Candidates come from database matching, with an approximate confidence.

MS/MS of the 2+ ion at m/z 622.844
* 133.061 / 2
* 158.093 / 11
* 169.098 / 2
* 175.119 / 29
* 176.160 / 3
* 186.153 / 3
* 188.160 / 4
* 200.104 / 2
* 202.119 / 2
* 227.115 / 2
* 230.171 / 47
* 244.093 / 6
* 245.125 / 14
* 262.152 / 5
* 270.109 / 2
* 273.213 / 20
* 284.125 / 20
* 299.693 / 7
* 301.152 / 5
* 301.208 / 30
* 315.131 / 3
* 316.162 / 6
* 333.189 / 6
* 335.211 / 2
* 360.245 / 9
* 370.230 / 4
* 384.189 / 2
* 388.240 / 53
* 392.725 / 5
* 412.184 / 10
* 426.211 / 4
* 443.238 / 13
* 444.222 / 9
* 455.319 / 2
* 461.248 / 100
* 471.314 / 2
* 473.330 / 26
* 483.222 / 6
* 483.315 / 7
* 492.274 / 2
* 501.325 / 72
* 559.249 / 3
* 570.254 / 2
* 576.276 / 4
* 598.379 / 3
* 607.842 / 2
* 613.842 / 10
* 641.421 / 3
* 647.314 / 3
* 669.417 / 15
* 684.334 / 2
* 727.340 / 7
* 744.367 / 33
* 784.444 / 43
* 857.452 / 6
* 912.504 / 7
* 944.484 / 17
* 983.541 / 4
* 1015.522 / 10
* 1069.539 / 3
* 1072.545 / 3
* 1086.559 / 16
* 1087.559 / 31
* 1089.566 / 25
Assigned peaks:
175.119	y1
262.152	y2
333.189	y3
461.248	y4
576.276	y5
647.314	y6
744.367	y7
857.452	y8
944.484	y9
301.208	b1
388.240	b2
501.325	b3
598.379	b4
669.417	b5
784.444	b6
912.504	b7
983.541	b8
158.093	y1-NH3
245.125	y2-NH3
316.162	y3-NH3
443.238	y4-H2O
444.222	y4-NH3
559.249	y5-NH3
727.340	y7-NH3
370.230	b2-H2O
483.315	b3-H2O
273.213	a1
360.245	a2
473.330	a3
641.421	a5
613.842	precursor-H2O²⁺
169.098	int. PA
200.104	int. QA
244.093	int. DQ
284.125	int. PAD
315.131	int. ADQ
412.184	int. PADQ
483.222	int. PADQA
570.254	int. PADQAS
230.171	intact tag
Top hit: [TMT6plex]-ASLPADQASR
Estimated confidence: 0.99
Modified residues: a TMT 6/10/11-plex tag on the N-terminus
Theoretical neutral mass: 1243.6724 Da
Backbone bonds with an ion: 9 of 9
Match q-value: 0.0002
Protein: RH17287p (Dmel\CG9360, Q9VYU9)
Order not fixed by the main ion series: none

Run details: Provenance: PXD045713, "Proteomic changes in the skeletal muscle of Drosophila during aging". organism=Drosophila melanogaster. The protease here was trypsin. Spectra from Orbitrap Fusion, fragmentation method HCD.